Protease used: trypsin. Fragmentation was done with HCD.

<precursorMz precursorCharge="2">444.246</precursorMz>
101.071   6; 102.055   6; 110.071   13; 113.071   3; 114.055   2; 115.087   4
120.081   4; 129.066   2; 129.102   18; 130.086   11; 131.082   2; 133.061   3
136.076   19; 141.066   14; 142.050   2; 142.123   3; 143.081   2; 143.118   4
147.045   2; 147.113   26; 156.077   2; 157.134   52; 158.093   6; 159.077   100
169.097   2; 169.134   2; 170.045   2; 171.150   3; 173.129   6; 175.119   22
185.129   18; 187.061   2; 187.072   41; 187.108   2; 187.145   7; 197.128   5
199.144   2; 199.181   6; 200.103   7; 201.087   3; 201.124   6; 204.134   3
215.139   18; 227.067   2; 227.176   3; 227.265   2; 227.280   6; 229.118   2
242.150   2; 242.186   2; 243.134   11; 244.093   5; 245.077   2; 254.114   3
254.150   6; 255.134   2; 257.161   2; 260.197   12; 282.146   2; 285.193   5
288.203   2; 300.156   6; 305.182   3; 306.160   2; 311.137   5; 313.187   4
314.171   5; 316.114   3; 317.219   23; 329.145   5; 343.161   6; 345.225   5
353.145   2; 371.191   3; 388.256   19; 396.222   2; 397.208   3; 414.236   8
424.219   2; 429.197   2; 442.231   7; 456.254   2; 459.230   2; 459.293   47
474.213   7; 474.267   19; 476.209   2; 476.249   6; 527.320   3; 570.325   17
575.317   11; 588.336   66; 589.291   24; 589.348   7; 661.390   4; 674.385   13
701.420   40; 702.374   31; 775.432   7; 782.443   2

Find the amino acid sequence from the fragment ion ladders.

Precursor record: m/z 444.246 | charge 2+ | neutral mass 886.477 Da.

Starting from water plus a proton (19.018), the y series reads from the C-terminus:
y1 147.113: +128.095 = K
y2 260.197: +113.084 = L/I
y3 317.219: +57.022 = G
y4 388.256: +71.037 = A
y5 459.293: +71.037 = A
y6 588.336: +129.043 = E
y7 701.420: +113.084 = L/I
Beyond the last y ion, up to the whole peptide (MH+): 186.06 = a gap that fits W, or A + D, or E + G (order open)

b ions read from the N-terminal end; the starting point is a proton (1.007):
b 187.072: +186.065 = a gap that fits W, or A + D, or E + G (order open)
b 300.156: +113.084 = L/I
b 429.197: +129.041 = E

These singly charged ions give only part of the sequence: {186.065}LEAAGLK. Mass does not tell L from I, so L stands for either.

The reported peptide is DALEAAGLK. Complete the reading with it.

- DA: calculated 186.064, observed 186.065
Peptide mass: 886.476 Da (calculated).

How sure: confident, 99%
Interpreted peaks: 147.113: y1 | 260.197: y2 | 317.219: y3 | 388.256: y4 | 459.293: y5 | 588.336: y6 | 701.420: y7 | 187.072: b2 | 300.156: b3 | 429.197: b4 | 129.102: y1-H2O | 130.086: y1-NH3 | 242.186: y2-H2O | 570.325: y6-H2O | 282.146: b3-H2O | 159.077: a2 | 101.071: int. AG-CO | 115.087: int. AA-CO | 129.066: int. AG | 143.081: int. AA | 157.134: int. AL-CO | 185.129: int. AL | 200.103: int. AAG | 201.087: int. EA | 215.139: int. LE-CO | 242.150: int. AGL | 243.134: int. LE | 313.187: int. AAGL | 314.171: int. ALE | 329.145: int. EAAG | 102.055: immonium E